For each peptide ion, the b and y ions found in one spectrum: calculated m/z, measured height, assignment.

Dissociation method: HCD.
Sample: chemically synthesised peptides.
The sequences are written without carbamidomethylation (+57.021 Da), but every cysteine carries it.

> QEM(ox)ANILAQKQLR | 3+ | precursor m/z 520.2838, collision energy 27
175.119 61 y1; 258.108 61 b2; 272.682 61 y4^2+; 336.711 61 y5^2+; 372.230 303 y6^2+; 416.262 151 y3;
428.772 363 y7^2+; 485.314 303 y8^2+; 542.335 545 y9^2+; 544.357 182 y4; 577.854 999 y10^2+; 590.224 61 b5;
651.372 424 y11^2+; 672.415 182 y5; 703.308 61 b6; 715.893 121 y12^2+; 743.452 454 y6; 856.536 151 y7

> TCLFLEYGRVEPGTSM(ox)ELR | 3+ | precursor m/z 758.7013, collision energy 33
175.119 170 y1; 262.086 999 b2; 288.203 270 y2; 375.170 440 b3; 417.246 20 y3; 453.721 80 y8^2+;
522.238 70 b4; 564.281 10 y4; 570.779 20 b9^2+; 635.322 20 b5; 651.313 30 y5; 674.338 110 y12^2+;
752.361 30 y6; 755.870 230 y13^2+; 809.382 50 y7; 820.391 350 y14^2+; 876.933 450 y15^2+; 906.435 260 y8;
927.428 20 b7; 950.467 619 y16^2+; 1007.009 430 y17^2+; 1035.478 40 y9; 1087.024 20 y18^2+; 1134.546 20 y10;
1140.551 20 b9; 1368.662 50 b11

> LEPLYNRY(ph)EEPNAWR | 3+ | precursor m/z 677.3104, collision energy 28
175.119 30 y1; 243.134 200 b2; 322.169 70 y5^2+; 546.278 20 y4; 643.331 160 y5; 707.799 70 y10^2+;
772.374 30 y6; 789.330 310 y11^2+; 845.872 180 y12^2+; 894.399 999 y13^2+

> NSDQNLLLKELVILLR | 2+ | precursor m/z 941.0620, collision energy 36
175.119 649 y1; 202.082 100 b2; 288.203 220 y2; 317.109 140 b3; 401.287 260 y3; 445.168 80 b4;
514.371 240 y4; 559.211 100 b5; 613.440 110 y5; 672.295 250 b6; 726.524 370 y6; 855.566 639 y7;
983.661 979 y8; 1096.745 999 y9; 1209.829 719 y10; 1322.913 130 y11; 1436.956 100 y12

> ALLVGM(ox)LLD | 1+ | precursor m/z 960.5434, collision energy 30
185.128 390 b2; 247.129 80 y2; 298.213 999 b3; 360.213 130 y3; 397.281 180 b4; 454.302 190 b5;
507.248 110 y4; 564.270 50 y5; 601.338 799 b6; 663.338 120 y6; 714.422 509 b7; 776.422 100 y7;
827.506 80 b8

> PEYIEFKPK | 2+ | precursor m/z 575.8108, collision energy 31
147.113 60 y1; 227.103 999 b2; 244.166 589 y2; 372.261 130 y3; 390.166 480 b3; 462.763 30 y7^2+;
502.758 20 b8^2+; 503.250 100 b4; 519.329 200 y4; 527.284 20 y8^2+; 632.293 110 b5; 648.372 300 y5;
761.456 310 y6; 779.361 60 b6; 907.456 50 b7; 924.519 699 y7; 1053.562 320 y8

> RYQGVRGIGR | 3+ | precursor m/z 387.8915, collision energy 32
175.119 410 y1; 224.619 50 b3^2+; 232.140 170 y2; 279.677 40 y5^2+; 320.172 160 b2; 345.224 70 y3;
357.722 70 y7^2+; 380.714 110 b6^2+; 402.246 709 y4; 409.225 120 b7^2+; 421.751 240 y8^2+; 448.230 140 b3;
465.767 90 b8^2+; 494.278 180 b9^2+; 503.283 999 y9^2+; 505.252 549 b4; 558.347 20 y5; 604.320 210 b5